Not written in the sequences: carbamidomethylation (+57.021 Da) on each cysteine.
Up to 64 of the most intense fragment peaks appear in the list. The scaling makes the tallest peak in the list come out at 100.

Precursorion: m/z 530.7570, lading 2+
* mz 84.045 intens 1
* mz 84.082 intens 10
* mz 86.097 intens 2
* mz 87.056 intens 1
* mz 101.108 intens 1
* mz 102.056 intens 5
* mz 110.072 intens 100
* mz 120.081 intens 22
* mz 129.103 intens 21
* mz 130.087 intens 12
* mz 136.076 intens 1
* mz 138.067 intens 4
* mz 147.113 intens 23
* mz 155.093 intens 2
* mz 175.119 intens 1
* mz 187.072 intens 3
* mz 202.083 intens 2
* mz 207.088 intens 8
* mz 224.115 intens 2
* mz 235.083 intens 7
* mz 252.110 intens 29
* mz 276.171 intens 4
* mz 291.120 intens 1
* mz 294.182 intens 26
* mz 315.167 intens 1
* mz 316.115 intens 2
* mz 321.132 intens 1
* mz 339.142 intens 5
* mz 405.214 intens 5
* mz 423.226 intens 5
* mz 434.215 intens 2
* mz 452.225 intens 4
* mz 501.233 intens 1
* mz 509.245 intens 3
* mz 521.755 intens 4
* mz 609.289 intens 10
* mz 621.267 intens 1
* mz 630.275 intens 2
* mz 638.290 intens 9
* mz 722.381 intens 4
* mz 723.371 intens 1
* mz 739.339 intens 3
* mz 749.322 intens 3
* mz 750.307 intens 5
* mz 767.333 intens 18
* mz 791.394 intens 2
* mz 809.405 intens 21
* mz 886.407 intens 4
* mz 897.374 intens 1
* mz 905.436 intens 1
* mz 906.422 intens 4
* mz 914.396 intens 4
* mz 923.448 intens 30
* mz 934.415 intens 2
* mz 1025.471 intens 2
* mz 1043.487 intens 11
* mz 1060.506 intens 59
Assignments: [(147.113, "y_1"), (294.182, "y_2"), (423.226, "y_3"), (609.289, "y_5"), (809.405, "y_7"), (923.448, "y_8"), (252.110, "b_2"), (339.142, "b_3"), (452.225, "b_4"), (509.245, "b_5"), (638.290, "b_6"), (767.333, "b_7"), (914.396, "b_8"), (129.103, "y_1-H2O"), (130.087, "y_1-NH3"), (276.171, "y_2-H2O"), (405.214, "y_3-H2O"), (791.394, "y_7-H2O"), (905.436, "y_8-H2O"), (906.422, "y_8-NH3"), (235.083, "b_2-NH3"), (321.132, "b_3-H2O"), (434.215, "b_4-H2O"), (621.267, "b_6-NH3"), (749.322, "b_7-H2O"), (750.307, "b_7-NH3"), (897.374, "b_8-NH3"), (224.115, "a_2"), (739.339, "a_7"), (886.407, "a_8"), (521.755, "precursor-H2O²⁺"), (1060.506, "precursor"), (187.072, "internal GE"), (202.083, "internal NS"), (315.167, "internal NSL"), (316.115, "internal GEE"), (84.045, "imm. E-H2O"), (84.082, "imm. K-NH3"), (86.097, "imm. L/I"), (87.056, "imm. N"), (101.108, "imm. K"), (102.056, "imm. E"), (110.072, "imm. H"), (120.081, "imm. F")]
Best match: HNSLGEEFK, 99%
PTMs: none
Formula: C46H69N13O16
Monoisotopic mass: 1059.4985 Da
Share of listed intensity explained: 92%
Backbone bonds with an ion: 8 of 8
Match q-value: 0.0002
Neutral mass: 1059.499 Da

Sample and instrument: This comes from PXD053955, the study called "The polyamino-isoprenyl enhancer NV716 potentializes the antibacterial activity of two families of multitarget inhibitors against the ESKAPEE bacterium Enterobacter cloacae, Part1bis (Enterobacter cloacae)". Organism: Enterobacter cloacae. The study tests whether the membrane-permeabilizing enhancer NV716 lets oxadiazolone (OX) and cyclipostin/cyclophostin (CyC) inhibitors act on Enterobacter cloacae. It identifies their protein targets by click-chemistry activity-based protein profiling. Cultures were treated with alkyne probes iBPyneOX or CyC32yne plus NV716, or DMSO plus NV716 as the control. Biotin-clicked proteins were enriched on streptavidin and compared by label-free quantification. Recorded for this sample: strain: ATCC 23355; material: cell lysate; extract: streptavidin enrichment of click-labelled proteins. Cleavage enzyme: trypsin. For these measurements the instrument was Q Exactive Plus. Fragment m/z values are singly charged equivalents where a charge could be assigned, and as recorded otherwise.